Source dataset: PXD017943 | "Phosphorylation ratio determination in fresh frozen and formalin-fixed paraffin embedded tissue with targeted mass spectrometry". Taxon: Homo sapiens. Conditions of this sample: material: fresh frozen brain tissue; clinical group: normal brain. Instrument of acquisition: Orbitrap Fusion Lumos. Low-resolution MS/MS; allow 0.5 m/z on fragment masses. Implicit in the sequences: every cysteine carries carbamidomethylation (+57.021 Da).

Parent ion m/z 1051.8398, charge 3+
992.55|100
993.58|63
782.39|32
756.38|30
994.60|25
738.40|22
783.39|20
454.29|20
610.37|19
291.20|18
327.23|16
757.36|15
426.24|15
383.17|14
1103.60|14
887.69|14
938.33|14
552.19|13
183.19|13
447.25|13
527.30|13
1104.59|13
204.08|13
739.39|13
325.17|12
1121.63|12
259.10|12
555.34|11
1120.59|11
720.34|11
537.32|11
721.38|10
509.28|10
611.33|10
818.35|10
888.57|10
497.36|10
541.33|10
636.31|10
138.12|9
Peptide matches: none found
Observed mass: 3152.498 Da